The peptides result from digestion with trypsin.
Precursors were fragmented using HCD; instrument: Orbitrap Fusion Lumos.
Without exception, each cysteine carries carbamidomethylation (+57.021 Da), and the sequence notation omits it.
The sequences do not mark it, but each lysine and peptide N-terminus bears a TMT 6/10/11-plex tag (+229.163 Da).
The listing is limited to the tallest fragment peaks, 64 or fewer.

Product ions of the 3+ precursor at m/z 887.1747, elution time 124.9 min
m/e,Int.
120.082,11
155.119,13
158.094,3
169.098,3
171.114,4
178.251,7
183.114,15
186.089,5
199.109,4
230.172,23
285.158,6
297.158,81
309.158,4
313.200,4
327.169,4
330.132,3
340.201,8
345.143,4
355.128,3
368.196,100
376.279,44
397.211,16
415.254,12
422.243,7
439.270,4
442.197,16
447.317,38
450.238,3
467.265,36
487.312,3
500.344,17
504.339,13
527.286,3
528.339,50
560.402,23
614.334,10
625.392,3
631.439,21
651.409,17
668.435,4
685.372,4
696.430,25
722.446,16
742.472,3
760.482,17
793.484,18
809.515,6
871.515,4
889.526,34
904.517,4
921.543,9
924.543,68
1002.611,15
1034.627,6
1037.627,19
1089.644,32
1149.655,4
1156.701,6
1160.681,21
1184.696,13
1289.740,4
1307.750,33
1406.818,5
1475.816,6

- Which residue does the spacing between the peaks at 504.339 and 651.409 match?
  Difference 147.070, in line with phenylalanine (F) (residue mass 147.068).

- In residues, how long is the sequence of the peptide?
  21 residues long.

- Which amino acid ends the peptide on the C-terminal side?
  Residue: lysine (K).

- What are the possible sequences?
  AGGLPALDLFPTQDLQAAFQK
Confidence in the match: 99%

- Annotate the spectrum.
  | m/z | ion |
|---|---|
| 376.279 | y1 |
| 504.339 | y2 |
| 651.409 | y3 |
| 722.446 | y4 |
| 793.484 | y5 |
| 921.543 | y6 |
| 1034.627 | y7 |
| 1149.655 | y8 |
| 1475.816 | y11 |
| 415.254 | b3 |
| 528.339 | b4 |
| 625.392 | b5 |
| 696.430 | b6 |
| 809.515 | b7 |
| 924.543 | b8 |
| 1037.627 | b9 |
| 1184.696 | b10 |
| 487.312 | y2-NH3 |
| 904.517 | y6-NH3 |
| 500.344 | a4 |
| 668.435 | a6 |
| 1156.701 | a10 |
| 309.158 | internal PTQ-H2O |
| 327.169 | internal PTQ |
| 345.143 | internal TQD |
| 397.211 | internal PALD |
| 442.197 | internal PTQD |
| 120.082 | imm. F |
| 230.172 | whole tag |

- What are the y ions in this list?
  y1, y2, y3, y4, y5, y6, y7, y8 and y11.

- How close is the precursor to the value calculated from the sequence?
  That is an error of +8.9 ppm, since the calculated m/z is 887.1668.